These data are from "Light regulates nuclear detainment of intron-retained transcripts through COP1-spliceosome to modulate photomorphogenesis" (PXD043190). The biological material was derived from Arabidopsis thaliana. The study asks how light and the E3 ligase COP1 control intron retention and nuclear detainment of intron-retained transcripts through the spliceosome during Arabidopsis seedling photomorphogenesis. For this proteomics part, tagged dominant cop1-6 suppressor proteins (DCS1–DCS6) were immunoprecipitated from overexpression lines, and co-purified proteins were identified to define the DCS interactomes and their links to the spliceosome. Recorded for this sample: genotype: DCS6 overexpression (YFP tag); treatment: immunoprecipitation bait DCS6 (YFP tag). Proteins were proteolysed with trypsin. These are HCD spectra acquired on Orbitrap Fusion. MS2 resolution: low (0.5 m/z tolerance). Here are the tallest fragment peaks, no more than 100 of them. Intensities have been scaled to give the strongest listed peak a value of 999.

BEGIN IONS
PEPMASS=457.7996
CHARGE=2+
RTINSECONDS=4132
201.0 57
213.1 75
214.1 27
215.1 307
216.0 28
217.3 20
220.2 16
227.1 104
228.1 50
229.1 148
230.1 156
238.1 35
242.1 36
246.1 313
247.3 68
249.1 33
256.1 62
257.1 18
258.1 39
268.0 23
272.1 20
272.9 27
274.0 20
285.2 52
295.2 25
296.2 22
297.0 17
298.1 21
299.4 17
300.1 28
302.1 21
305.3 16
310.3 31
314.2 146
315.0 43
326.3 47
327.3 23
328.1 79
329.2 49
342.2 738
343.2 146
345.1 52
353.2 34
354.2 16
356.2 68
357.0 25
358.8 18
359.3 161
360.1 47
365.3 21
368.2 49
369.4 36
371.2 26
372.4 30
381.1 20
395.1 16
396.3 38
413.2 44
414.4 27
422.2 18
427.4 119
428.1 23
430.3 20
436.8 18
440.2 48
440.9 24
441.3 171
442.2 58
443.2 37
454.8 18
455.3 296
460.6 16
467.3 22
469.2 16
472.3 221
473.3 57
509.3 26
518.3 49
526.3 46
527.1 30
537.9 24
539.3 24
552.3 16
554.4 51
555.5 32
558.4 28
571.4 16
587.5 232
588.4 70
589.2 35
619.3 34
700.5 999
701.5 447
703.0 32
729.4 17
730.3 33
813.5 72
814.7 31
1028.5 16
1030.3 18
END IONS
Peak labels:
246.1 → y2
359.3 → y3
472.3 → y4
587.5 → y5
700.5 → y6
813.5 → y7
215.1 → b2
328.1 → b3
229.1 → y2-NH3
455.3 → y4-NH3
342.2 → y3-NH3 or y6-H2O^2
360.1 → y3 iso1
473.3 → y4 iso1
588.4 → y5 iso1
701.5 → y6 iso1
Candidates:
1. TILDILVK [confident]
Calculated monoisotopic mass: 913.5848 Da
Precursor error: -0.2 ppm
Bond coverage: 6 of 7
Peptide ends: one end was not made by the enzyme
Residues whose order the peaks leave open: V7-K8